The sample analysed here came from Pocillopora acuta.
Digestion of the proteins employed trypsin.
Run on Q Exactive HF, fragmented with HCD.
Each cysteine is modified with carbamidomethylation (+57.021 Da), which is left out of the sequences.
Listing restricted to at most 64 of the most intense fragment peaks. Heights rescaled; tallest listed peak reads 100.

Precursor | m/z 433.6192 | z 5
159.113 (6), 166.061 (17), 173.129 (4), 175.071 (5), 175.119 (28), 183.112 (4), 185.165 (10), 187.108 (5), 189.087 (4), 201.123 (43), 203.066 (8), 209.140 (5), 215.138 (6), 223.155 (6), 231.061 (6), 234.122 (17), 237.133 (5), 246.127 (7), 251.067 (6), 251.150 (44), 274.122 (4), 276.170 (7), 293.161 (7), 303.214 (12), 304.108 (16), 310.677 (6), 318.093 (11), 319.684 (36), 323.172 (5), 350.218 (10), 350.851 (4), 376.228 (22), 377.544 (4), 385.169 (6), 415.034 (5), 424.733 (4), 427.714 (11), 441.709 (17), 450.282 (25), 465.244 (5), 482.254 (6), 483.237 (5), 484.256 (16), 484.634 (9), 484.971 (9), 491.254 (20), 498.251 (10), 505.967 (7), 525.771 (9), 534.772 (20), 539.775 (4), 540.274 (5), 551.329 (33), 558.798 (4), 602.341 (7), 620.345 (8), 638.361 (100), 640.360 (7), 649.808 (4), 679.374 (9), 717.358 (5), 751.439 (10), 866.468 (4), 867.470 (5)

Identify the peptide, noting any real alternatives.
- IHVDKECLTSDDISTFKR	almost certain, 99%

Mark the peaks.
IS-CO internal 173.129, SD-CO internal 175.071, y1 175.119, IS-H2O internal 183.112, TS internal 189.087, IS internal 201.123, SD internal 203.066, HV-CO internal 209.140, LT internal 215.138, a2 223.155, DD internal 231.061, HV internal 237.133, CL-CO internal 246.127, b2 251.150, CL internal 274.122, y4++ 276.170, y2 303.214, y5-H2O++ 310.677, SDD internal 318.093, y5++ 319.684, b3 350.218, y6++ 376.228, y7-H2O++ 424.733, b7++ 441.709, y3 450.282, b4 465.244, y8-H2O++ 482.254, y8++ 491.254, b8++ 498.251, y9-H2O++ 525.771, y9++ 534.772, b9-H2O++ 539.775, b9-H2O++ isotope 540.274, y4 551.329, y5-H2O 620.345, y5 638.361, b11++ 649.808, y6 751.439, y7 866.468, y7 isotope 867.470